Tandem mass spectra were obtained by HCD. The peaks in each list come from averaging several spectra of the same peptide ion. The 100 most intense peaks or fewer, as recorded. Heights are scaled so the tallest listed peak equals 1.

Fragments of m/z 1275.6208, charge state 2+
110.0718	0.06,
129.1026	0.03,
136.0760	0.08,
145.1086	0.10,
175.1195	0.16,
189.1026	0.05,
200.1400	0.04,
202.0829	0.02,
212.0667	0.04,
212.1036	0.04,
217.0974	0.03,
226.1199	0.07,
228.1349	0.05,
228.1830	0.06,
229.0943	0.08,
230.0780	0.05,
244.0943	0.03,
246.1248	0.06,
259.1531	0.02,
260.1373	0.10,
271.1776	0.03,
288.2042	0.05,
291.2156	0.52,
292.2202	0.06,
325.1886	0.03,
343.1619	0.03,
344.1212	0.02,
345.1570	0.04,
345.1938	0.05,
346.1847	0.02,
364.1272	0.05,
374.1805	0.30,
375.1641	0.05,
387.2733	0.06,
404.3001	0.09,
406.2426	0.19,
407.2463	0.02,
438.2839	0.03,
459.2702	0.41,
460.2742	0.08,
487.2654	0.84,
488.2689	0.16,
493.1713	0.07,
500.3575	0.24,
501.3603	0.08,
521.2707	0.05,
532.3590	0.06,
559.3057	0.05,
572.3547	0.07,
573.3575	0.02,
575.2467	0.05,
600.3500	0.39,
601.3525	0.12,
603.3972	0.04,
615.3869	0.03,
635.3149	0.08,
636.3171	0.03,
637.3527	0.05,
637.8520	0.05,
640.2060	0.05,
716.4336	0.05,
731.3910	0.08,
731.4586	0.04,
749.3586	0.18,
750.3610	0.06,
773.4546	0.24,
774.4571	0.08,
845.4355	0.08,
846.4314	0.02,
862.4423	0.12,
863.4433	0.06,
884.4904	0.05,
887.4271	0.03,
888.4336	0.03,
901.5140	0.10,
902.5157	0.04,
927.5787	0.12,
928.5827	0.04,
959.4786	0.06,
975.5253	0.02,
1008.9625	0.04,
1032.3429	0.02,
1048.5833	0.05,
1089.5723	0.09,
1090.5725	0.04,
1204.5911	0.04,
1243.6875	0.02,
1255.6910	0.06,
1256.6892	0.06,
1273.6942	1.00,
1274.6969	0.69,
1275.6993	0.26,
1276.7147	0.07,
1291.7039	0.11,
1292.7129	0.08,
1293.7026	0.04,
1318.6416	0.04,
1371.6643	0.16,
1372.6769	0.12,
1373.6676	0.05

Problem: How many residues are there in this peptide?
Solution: 20 amino acid residues.

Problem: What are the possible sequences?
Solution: (itraq4)-DNLIMNNSSVNDNLLNNDDK(itraq4), 99%

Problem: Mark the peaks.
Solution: 291.22 -> y1 | 406.24 -> y2 | 521.27 -> y3 | 635.31 -> y4 | 749.36 -> y5 | 862.44 -> y6 | 975.53 -> y7 | 1089.57 -> y8 | 1204.59 -> y9 | 1318.64 -> y10 | 260.14 -> b1 | 374.18 -> b2 | 487.27 -> b3 | 600.35 -> b4 | 731.39 -> b5 | 845.44 -> b6 | 959.48 -> b7 | 346.18 -> a2 | 459.27 -> a3 | 572.35 -> a4 | 200.14 -> int NL-28 | 202.08 -> int NS | 228.13 -> int NL | 229.09 -> int NN | 230.08 -> int ND | 343.16 -> int DNL | 344.12 -> int NDN | 145.11 -> tag ion | 292.22 -> y1 isotope | 407.25 -> y2 isotope | 460.27 -> a3 isotope | 488.27 -> b3 isotope | 573.36 -> a4 isotope | 601.35 -> b4 isotope | 636.32 -> y4 isotope | 750.36 -> y5 isotope | 846.43 -> b6 isotope | 863.44 -> y6 isotope | 1090.57 -> y8 isotope